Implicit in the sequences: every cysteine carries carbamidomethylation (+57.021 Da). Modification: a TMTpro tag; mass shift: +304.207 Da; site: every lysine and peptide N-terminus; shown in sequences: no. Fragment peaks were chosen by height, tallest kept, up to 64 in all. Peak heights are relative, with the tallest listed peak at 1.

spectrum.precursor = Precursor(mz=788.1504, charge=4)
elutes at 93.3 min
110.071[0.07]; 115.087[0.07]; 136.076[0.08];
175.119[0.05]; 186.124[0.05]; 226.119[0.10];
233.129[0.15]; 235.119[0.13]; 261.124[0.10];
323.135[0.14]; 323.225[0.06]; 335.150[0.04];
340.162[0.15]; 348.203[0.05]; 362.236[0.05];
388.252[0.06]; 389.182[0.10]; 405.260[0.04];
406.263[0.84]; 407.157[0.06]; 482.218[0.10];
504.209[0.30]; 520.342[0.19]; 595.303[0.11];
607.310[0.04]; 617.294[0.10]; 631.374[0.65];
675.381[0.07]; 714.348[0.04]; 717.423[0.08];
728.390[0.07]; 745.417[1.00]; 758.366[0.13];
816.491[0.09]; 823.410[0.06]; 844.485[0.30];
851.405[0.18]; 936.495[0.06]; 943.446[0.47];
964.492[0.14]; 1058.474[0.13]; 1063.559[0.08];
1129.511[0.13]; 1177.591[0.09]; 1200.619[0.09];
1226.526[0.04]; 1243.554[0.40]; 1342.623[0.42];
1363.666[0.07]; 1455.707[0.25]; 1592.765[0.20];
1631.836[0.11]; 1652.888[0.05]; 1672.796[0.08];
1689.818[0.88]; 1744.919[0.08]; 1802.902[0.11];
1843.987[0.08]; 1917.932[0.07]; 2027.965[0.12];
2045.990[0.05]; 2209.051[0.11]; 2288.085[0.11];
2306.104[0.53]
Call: TPQNVPYQDLPHLVNADGQYLFCR (confidence 99%)
Modifications: only the fixed ones; Molecular formula: C135[13C]7H214N36[15N]2O41S; Calculated monoisotopic mass: 3148.5725 Da; Bond coverage: 21 of 23; Source protein: Monoglyceride lipase (Mgll, Q8R431); Taxon: Rattus norvegicus; Measured neutral mass: 3148.572 Da
Identified fragments:
110.07,immonium H
136.08,immonium Y
175.12,y1
226.12,int. PQ
233.13,int. PY-CO
235.12,int. PH
261.12,int. PY
335.15,y2
340.16,int. PQN
348.20,int. LPH
389.18,int. PYQ
406.26,b1
407.16,int. YQD
482.22,y3
504.21,int. PYQD
595.30,y4
617.29,int. PYQDL
631.37,b3
714.35,int. PYQDLP
717.42,a4
728.39,b4-NH3
745.42,b4
758.37,y5
816.49,a5
844.49,b5
943.45,y7
1058.47,y8
1129.51,y9
1226.53,y10-NH3
1243.55,y10
1342.62,y11
1363.67,y23-H2O 2+
1455.71,y12
1592.77,y13
1672.80,y14-NH3
1689.82,y14
1802.90,y15
1917.93,y16
2027.97,y17-H2O
2045.99,y17
2209.05,y18
2288.09,y19-H2O
2306.10,y19

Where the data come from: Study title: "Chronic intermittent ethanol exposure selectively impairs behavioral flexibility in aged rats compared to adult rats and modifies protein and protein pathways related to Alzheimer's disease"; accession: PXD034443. Species of origin: Rattus norvegicus. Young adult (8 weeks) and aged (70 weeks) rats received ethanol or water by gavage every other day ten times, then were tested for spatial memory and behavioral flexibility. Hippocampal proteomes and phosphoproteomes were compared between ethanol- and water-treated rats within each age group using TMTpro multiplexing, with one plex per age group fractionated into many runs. Proteolysis was carried out with trypsin. The instrument used was Q Exactive HF.